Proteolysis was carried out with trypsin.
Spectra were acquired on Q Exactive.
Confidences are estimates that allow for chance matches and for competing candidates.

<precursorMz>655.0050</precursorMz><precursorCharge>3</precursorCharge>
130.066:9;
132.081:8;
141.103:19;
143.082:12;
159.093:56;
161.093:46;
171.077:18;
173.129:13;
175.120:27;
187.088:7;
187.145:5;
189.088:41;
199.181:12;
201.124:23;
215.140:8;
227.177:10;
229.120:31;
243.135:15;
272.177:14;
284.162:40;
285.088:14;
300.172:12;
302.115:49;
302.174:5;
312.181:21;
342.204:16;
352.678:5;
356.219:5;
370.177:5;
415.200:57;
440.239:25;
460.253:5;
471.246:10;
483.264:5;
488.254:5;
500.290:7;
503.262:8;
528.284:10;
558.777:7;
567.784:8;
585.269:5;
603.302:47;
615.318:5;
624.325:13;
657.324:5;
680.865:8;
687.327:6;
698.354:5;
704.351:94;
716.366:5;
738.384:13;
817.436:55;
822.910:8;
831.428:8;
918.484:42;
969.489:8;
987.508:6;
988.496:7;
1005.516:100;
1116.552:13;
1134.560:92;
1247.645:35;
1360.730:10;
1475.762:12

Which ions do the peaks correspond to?
y1+ +R 175.120; y2+ +H 312.181; y3+ +Q 440.239; y4+ +Y 603.302; y5+ +T 704.351; y5++ 352.678; y6+ +L 817.436; y7+ +T 918.484; y8+ +S 1005.516; y8++ 503.262; y9+ +E 1134.560; y9++ 567.784; y10+ +L 1247.645; y10++ 624.325; y11+ +L 1360.730; y11++ 680.865; y12+ +D 1475.762; y12++ 738.384; y13++ +W 831.428; b2+ +TS 189.088; b3+ +L 302.174; b4+ +W 488.254; b6+ +DL 716.366; y5-NH3+ 687.327; y8-H2O+ 987.508; y8-NH3+ 988.496; y9-H2O+ 1116.552; y9-H2O++ 558.777; y10-H2O++ 615.318; y13-NH3++ 822.910; b2-H2O+ 171.077; b3-H2O+ 284.162; b5-H2O+ 585.269; b6-H2O+ 698.354; a2+ 161.093; int. SL-CO 173.129; int. TL-CO 187.145; int. LL-CO 199.181; int. SL 201.124; int. TL 215.140; int. LL 227.177; int. DL 229.120; int. LE 243.135; int. LW-CO 272.177; int. LW 300.172; int. WD 302.115; int. DLL 342.204; int. LLE 356.219; int. LWD 415.200; int. DLLE 471.246; int. LWDL 528.284; imm W 159.093

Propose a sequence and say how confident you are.
TSLWDLLESTLTYQHR, 0.99

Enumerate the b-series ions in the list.
b2, b3, b4 and b6.

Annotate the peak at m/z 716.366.
Assignment for m/z 716.366: b6+, i.e. the first 6 residues (TSLWDL), charge 1+.